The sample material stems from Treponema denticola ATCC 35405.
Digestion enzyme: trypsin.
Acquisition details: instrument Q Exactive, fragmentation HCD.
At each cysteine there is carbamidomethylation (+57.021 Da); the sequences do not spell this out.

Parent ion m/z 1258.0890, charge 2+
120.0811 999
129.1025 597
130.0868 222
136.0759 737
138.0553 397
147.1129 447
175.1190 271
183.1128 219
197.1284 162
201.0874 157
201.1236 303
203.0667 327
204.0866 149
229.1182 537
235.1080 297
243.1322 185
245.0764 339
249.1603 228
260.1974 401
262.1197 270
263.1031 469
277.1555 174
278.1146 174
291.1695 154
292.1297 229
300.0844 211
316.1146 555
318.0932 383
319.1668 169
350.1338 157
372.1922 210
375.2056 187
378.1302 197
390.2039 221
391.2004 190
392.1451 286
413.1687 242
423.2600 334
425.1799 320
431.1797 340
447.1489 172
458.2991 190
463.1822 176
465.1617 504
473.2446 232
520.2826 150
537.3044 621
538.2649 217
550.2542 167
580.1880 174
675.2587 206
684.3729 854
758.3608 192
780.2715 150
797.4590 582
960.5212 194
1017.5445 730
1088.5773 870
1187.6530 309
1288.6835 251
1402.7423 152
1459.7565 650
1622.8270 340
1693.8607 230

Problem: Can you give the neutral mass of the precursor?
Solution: The m/z less the proton mass (1.00728), all multiplied by 2, is 2514.163 Da.

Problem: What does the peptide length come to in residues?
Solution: 22 amino acid residues.

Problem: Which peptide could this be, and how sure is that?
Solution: LDSDFDEAYGNTVAGYLFNYLK, 99%

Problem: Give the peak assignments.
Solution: 120.08 [immonium F], 1088.58 [y9], 684.37 [y5], 136.08 [immonium Y], 1017.54 [y8], 1459.76 [y13], 537.30 [y4], 129.10 [y1-H2O], 797.46 [y6], 316.11 [internal DEA], 229.12 [b2], 465.16 [internal DSDF], 263.10 [internal DF], 147.11 [y1], 260.20 [y2], 318.09 [internal DSD], 431.18 [b4], 1622.83 [y14], 245.08 [internal DE], 423.26 [y3], 203.07 [internal DS], 425.18 [internal FNY], 1187.65 [y10], 201.12 [a2], 235.11 [internal AY], 392.15 [internal FDE], 262.12 [internal FN], 1288.68 [y11], 413.17 [b4-H2O], 1693.86 [y15], 292.13 [internal AYG], 249.16 [internal YL-CO], 130.09 [y1-NH3], 538.26 [internal YLFN], 300.08 [internal DSD-H2O], 675.26 [b6-H2O], 378.13 [internal DFD], 960.52 [y7], 391.20 [internal NYL], 375.21 [internal LFN], 463.18 [internal FDEA], 278.11 [internal NY], 277.16 [internal YL], 201.09 [internal EA], 350.13 [internal SDF], 1402.74 [y12], 520.28 [y4-NH3]

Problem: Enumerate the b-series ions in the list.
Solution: b2 and b4.

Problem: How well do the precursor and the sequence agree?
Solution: The error is +1.7 ppm relative to the theoretical m/z of 1258.0868.